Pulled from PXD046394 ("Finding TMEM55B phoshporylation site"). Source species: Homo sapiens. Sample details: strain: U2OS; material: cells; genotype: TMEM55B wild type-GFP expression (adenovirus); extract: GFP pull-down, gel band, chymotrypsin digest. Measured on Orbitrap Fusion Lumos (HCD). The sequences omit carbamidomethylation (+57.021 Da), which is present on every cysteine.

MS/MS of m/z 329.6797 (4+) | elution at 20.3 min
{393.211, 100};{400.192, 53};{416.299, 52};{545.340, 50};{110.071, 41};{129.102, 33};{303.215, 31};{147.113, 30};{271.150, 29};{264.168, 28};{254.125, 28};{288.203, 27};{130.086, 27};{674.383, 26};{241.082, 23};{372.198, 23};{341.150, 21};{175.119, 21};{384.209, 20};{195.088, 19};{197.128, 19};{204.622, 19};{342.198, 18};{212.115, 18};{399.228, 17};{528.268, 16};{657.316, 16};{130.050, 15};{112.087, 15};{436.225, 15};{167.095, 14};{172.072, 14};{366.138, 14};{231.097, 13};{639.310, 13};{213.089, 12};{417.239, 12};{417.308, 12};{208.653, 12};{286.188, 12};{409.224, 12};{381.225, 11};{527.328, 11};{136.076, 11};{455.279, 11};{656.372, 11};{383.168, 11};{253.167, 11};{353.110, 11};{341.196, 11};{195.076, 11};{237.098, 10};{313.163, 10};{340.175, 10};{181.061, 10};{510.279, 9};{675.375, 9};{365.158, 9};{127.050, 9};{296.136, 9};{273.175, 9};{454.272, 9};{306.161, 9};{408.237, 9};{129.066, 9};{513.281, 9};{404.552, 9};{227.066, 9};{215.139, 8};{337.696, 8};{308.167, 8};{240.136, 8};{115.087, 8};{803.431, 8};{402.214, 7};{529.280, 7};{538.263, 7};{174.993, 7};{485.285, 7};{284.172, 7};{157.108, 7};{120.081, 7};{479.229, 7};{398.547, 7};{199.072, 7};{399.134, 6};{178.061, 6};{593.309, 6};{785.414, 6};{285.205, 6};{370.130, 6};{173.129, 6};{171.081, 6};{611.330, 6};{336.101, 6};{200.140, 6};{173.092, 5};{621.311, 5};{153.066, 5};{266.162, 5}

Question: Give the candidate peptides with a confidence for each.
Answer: NRELEEELRK
How sure: 99%

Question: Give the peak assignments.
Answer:
* 112.087 = R-17 immonium
* 129.102 = y1-18
* 130.086 = y1-17
* 147.113 = y1
* 200.140 = y3-17^2+
* 208.653 = y3^2+
* 254.125 = b2-17
* 264.168 = y4-18^2+
* 271.150 = b2
* 273.175 = y4^2+
* 285.205 = y2-18
* 286.188 = y2-17
* 303.215 = y2
* 337.696 = y5^2+
* 372.198 = a3
* 383.168 = b3-17
* 393.211 = y6-18^2+
* 400.192 = b3
* 402.214 = y6^2+
* 416.299 = y3
* 485.285 = a4
* 513.281 = b4
* 527.328 = y4-18
* 545.340 = y4
* 656.372 = y5-18
* 674.383 = y5
* 785.414 = y6-18
* 803.431 = y6

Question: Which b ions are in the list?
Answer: b2, b3 and b4.

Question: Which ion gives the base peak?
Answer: For m/z 393.211, the assignment is y6-18^2+: the last 6 residues (EEELRK), charge 2+ after loss of water.

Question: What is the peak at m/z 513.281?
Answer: You are looking at b4 at m/z 513.281, which corresponds to the first 4 residues (NREL), charge 1+.